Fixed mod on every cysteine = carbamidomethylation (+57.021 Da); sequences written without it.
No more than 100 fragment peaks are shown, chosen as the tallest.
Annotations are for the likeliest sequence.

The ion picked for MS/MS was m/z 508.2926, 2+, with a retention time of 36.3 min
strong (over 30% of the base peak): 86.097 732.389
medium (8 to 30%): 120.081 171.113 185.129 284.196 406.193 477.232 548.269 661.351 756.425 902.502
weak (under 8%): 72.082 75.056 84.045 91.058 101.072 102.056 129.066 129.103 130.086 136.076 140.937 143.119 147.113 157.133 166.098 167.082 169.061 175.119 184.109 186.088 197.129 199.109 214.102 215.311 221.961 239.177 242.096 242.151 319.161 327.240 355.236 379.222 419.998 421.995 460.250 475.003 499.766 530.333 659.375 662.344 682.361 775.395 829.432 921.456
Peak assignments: 86.10 is Imm-L/I | 732.39 is y8+ | 548.27 is y6+ | 661.35 is y7+ | 406.19 is y4+ | 171.11 is b2+ | 902.50 is y10+ | 477.23 is y5+ | 284.20 is b3+ | 185.13 is internal IA | 242.15 is internal GIA | 355.24 is b4+ | 129.10 is y1-H2O+ | 157.13 is internal IA-CO | 147.11 is y1+ | 319.16 is y3+ | 130.09 is y1-NH3+ | 143.12 is a2+ | 327.24 is a4+
Top hit: LGIALAASGDK [99%]
PTMs: none
Mass error: -0.3 ppm
Matched intensity: 69%
Bond coverage: 9 of 10
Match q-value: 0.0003

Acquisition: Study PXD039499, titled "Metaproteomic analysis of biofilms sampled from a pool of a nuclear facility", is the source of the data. Recorded for this sample: organism: biofilm bacterial community (Sphingomonas, Caulobacter, Acidovorax); material: biofilm scraped from pool wall; setting: storage pool for radioactive materials in a nuclear facility. Digestion protease: trypsin. Source instrument: Q Exactive HF.